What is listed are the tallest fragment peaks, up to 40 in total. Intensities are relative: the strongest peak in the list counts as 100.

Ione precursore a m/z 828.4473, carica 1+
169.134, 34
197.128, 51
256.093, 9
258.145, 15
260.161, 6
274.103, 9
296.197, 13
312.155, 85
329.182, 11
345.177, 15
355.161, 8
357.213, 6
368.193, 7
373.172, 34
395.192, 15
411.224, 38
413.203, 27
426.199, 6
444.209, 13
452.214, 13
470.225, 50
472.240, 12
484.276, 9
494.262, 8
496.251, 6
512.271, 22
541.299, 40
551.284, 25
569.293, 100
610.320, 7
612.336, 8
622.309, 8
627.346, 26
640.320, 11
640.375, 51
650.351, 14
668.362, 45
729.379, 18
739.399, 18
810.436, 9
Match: VPVDTGVAA
P(correct): 0.99
Alternatives: n/a
Mods: none
Chemical formula: C36H61N9O13
Mass error: +1.4 ppm
Protein match: Tumor protein D54 (TPD52L2, O43399)
Taxon: Homo sapiens
Observed mass: 827.440 Da
Peak assignments:
169.134 a2+
197.128 b2+
256.093 internal DTG-H2O
258.145 internal TGV
260.161 y3+
274.103 internal DTG
296.197 b3+
312.155 internal PVD
329.182 internal TGVA
373.172 internal VDTG
411.224 b4+
413.203 internal PVDT
470.225 internal PVDTG
484.276 a5+
494.262 b5-H2O+
512.271 b5+
541.299 a6+
551.284 b6-H2O+
569.293 b6+
650.351 b7-H2O+
668.362 b7+
729.379 y8+
739.399 b8+
810.436 parent-H2O+

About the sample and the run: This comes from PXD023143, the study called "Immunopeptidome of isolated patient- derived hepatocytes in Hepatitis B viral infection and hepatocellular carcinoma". The sample analysed here came from Homo sapiens. The sample: extract: HLA-I bound peptides (immunoprecipitation). The peptides went into the measurement without being digested by a protease. Data were collected with HCD fragmentation on Orbitrap Fusion Lumos.